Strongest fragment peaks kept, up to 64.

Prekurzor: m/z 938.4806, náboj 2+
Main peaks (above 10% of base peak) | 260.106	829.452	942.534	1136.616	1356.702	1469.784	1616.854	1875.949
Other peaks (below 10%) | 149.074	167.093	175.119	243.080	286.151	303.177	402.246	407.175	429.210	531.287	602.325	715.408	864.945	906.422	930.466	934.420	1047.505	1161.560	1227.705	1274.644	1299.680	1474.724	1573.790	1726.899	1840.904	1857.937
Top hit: MQFLGYH[Carbamidomethyl]LNIAEVGAR 0.90
PTMs: carbamidomethylation on H7
Molecular formula: C84H130N24O23S
Theoretical neutral mass: 1874.9461 Da
Precursor mass error: +0.3 ppm
Matched intensity: 94%
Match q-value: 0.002
Protein match: Vitellogenin (NEMVEDRAFT_v1g205229, A7S177)
Residues: 752-767
Protein's organism: Nematostella vectensis
Order not fixed by the main ion series: M1-Q2, G14-A15
Peak identities:
175.119: y1
243.080: b2-17
260.106: b2
286.151: y3-17
303.177: y3
402.246: y4
407.175: b3
531.287: y5
602.325: y6
715.408: y7
829.452: y8
906.422: a7
934.420: b7
942.534: y9
1047.505: b8
1136.616: y10
1161.560: b9
1274.644: b10
1299.680: y11
1356.702: y12
1469.784: y13
1474.724: b12
1573.790: b13
1616.854: y14
1726.899: y15-18
1875.949: parent

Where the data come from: The sample analysed here came from Nematostella vectensis. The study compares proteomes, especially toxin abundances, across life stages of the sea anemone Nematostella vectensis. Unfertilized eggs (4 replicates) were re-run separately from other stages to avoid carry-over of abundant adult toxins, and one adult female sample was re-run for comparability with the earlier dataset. The sample was digested using trypsin. Data acquired on Q Exactive. The peak lists were processed by MaxQuant, which moves fragments of known charge to their 1+ m/z.